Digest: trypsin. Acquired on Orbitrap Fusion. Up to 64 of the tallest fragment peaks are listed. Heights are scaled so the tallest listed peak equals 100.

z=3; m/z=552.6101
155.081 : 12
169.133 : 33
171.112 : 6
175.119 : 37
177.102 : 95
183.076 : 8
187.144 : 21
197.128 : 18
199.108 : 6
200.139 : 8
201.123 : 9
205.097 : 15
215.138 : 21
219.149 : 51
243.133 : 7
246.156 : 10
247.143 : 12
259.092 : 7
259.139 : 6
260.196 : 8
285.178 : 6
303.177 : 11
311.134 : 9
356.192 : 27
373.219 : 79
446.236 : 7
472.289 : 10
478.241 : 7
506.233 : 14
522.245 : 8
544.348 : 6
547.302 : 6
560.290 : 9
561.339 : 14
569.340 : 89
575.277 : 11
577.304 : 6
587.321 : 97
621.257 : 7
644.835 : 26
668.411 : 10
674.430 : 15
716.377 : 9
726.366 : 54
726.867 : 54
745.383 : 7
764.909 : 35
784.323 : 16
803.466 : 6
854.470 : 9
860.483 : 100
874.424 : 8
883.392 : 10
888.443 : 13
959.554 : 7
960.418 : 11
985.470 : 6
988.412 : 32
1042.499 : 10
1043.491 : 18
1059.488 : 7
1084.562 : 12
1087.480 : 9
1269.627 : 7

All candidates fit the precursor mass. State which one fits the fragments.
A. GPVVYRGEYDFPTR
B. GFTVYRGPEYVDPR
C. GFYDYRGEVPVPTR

The answer is C, GFYDYRGEVPVPTR.

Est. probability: 99%
Fragment assignments: y10²⁺ = 587.321 | a2 = 177.102 | y5 = 569.340 | y3 = 373.219 | y12²⁺ 13C = 726.867 | y12²⁺ = 726.366 | y1 = 175.119 | int(VP-CO) = 169.133 | b8 = 988.412 | y3-NH3 = 356.192 | y11²⁺ = 644.835 | int(VP) = 197.128 | b2 = 205.097 | int(YRGE) = 506.233 | a8 = 960.418 | y4 = 472.289 | y6 = 668.411 | y8 = 854.470 | b9 = 1087.480 | a9 = 1059.488 | y2-NH3 = 259.139 | int(PT-CO) = 171.112 | int(PT) = 199.108